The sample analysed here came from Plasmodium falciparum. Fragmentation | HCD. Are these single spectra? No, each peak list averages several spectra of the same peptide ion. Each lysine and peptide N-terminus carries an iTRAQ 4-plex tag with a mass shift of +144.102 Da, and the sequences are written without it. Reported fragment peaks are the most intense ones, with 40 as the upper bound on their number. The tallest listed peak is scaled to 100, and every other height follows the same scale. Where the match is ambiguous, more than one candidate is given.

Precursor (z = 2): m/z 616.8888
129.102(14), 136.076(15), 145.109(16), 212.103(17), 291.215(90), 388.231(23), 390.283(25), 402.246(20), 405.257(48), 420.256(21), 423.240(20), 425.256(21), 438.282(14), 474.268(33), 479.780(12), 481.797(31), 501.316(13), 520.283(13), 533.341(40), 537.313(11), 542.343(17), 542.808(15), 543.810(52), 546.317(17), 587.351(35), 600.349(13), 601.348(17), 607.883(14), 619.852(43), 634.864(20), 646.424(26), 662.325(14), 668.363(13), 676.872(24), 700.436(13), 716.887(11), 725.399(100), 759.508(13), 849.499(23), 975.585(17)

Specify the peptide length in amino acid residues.
Residue count: 8.

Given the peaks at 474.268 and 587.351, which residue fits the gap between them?
For a gap of 113.083, the match is leucine or isoleucine (L/I), with residue mass 113.084.

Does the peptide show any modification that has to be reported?
No, none to report.

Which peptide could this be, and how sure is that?
LSELILEK
Estimated probability: 99%
Not ruled out: n/a

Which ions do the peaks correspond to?
mz,ion
291.215,y1+
533.341,y3+
587.351,b4+
474.268,b3+
646.424,y4+
420.256,y2+
402.246,y2-H2O+
975.585,y7+
145.109,tag ion
607.883,precursor-H2O++
700.436,b5+
759.508,y5+
479.780,y7-NH3++

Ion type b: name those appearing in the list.
b3, b4 and b5.

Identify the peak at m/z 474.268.
m/z 474.268 corresponds to b3+, i.e. the first 3 residues (LSE), charge 1+.

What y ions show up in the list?
y1, y2, y3, y4, y5 and y7.